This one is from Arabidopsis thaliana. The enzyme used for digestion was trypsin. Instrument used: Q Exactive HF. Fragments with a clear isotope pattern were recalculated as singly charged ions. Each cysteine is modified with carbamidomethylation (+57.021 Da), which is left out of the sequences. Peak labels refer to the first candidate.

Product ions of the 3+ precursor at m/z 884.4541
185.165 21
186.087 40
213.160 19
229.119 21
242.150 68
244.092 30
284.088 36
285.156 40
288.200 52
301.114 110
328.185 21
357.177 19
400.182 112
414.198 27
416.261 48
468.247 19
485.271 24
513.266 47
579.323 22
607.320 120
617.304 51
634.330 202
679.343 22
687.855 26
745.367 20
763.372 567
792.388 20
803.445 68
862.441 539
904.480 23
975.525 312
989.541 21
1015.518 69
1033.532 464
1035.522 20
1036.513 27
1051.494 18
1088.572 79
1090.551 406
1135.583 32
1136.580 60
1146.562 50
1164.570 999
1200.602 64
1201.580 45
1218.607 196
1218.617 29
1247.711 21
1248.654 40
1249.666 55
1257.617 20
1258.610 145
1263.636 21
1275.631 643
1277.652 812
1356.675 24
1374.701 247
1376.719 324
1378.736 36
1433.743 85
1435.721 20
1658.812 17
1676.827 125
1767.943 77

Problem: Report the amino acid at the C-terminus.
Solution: R = arginine.

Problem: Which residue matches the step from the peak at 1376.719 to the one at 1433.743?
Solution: The step is 57.024; glycine (G) has residue mass 57.021 and matches it.

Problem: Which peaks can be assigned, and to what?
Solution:
- y2 +IR, 288.20
- y3 +Q, 416.26
- y4 +W[Dioxidation], 634.33
- y5 +E, 763.37
- y6 +V, 862.44
- y7 +L, 975.53
- y8 +D, 1090.55
- y9 +Q, 1218.61
- y10 +G, 1275.63
- y11 +V, 1374.70
- y11²⁺, 687.86
- b2 +LQ, 242.15
- b5 +VEH, 607.32
- b7 +PV, 803.45
- b8 +T, 904.48
- b9 +E, 1033.53
- b10 +M, 1164.57
- b11 +I, 1277.65
- b12 +V, 1376.72
- b13 +G, 1433.74
- b15 +QD, 1676.83
- y4-NH3, 617.30
- y5-H2O, 745.37
- y9-H2O, 1200.60
- y9-NH3, 1201.58
- y10-H2O, 1257.62
- y10-NH3, 1258.61
- y11-NH3²⁺, 679.34
- b9-H2O, 1015.52
- b10-H2O, 1146.56
- b15-H2O, 1658.81
- a5, 579.32
- a10, 1136.58
- a11, 1249.67
- internal IV-CO, 185.17
- internal GQ, 186.09
- internal IV, 213.16
- internal VE, 229.12
- internal QD, 244.09
- internal VGQ, 285.16
- internal GQD, 301.11
- internal DLV, 328.19
- internal QVE, 357.18
- internal VGQD, 400.18
- internal GQDL, 414.20

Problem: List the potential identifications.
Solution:
1. LQVEHPVTEMIVGQDLVEW[Dioxidation]QIR, probability 0.90

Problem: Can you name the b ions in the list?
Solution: b2, b5, b7, b8, b9, b10, b11, b12, b13 and b15.

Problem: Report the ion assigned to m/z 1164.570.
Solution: What appears at m/z 1164.570 is b10, namely the first 10 residues (LQVEHPVTEM), charge 1+.

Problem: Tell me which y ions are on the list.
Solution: y2, y3, y4, y5, y6, y7, y8, y9, y10 and y11.